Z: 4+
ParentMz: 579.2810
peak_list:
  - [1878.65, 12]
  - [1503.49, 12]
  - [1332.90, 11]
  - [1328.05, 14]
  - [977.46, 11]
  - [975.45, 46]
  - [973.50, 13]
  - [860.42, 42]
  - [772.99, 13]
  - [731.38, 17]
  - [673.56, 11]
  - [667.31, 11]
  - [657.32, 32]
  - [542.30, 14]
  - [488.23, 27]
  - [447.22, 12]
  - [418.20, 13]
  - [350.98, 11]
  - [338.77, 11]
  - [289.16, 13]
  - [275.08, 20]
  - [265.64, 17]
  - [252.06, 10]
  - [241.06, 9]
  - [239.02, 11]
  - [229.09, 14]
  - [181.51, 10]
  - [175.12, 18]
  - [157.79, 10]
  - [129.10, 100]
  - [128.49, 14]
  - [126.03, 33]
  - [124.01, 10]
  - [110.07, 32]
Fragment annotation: y1 at 175.12; y2 at 289.16; y3 at 418.20; y6 at 731.38; y7 at 860.42; y8 at 975.45; y8 2+ at 488.23; b5 at 542.30; b6 at 657.32
Shortlist:
- IDKANDLQNNNVDEGQKENR - 0.90
Chemical formula: C92H152N32O38 | Calculated mass: 2313.0945 Da | Precursor mass error: +0.2 ppm | Backbone bonds with an ion: 8 of 19 | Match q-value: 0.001 | Source protein: C2HC/C3H-type domain-containing protein (A0A913Y4N2) | Position in protein: 380-399 | Neutral mass: 2313.095 Da | Stretches of unproven order: I1-N5, L7-V12, G15-K17

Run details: organism=Exaiptasia diaphana. The sample: material: whole anemones; extract: TiO2 phosphopeptide enrichment after high pH fractionation. Protein cleavage by trypsin. Where isotope peaks gave a fragment's charge, it was converted to its singly charged m/z.